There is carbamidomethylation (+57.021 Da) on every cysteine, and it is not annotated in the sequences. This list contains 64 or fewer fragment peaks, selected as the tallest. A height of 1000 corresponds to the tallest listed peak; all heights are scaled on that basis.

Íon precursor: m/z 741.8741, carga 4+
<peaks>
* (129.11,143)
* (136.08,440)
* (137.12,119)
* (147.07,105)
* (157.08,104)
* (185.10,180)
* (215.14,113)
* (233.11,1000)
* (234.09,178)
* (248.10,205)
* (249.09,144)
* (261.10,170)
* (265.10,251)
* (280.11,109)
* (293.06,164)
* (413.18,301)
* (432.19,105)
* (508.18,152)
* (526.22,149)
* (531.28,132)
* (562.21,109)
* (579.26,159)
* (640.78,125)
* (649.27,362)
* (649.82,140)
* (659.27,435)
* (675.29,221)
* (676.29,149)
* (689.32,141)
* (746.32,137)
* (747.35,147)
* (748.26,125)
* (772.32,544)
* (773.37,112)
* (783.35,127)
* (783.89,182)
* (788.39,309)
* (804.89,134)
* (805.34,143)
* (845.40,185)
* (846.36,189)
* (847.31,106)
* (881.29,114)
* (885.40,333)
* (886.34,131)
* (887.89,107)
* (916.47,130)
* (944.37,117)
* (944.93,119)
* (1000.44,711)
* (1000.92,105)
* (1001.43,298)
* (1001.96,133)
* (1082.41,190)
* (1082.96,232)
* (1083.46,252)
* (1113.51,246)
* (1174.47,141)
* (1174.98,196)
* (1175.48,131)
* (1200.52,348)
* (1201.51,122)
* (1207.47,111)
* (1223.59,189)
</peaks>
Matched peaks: y1 (147.07); y2 (248.10); y4 (432.19); y6 (689.32); y7 (788.39); y8 (916.47); y10 (1174.47); y13+++ (508.18); y15++ (887.89); y16++ (944.93); y17++ (1000.92); y18++ (1082.96); y20+++ (804.89); b2 (261.10); y1-H2O (129.11); b6-H2O (783.35); a2 (233.11); b13++ or b20+++ (845.40); imm Y (136.08)
Rank 1: FIYETM(+15.99)YILRPDMTEEKVEQAITK, probability 0.99
Error: +0.4 ppm; Bond coverage: 14 of 23; Taxon: Trichodesmium erythraeum; Neutral mass: 2963.467 Da

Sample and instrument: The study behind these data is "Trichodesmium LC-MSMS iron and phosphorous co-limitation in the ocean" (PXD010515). The sample analysed here came from Trichodesmium erythraeum IMS101. Sample details: strain: IMS101. Proteolytic enzyme: trypsin. The peptides were measured on Orbitrap Fusion. Fragment m/z values are accurate only to about 0.5.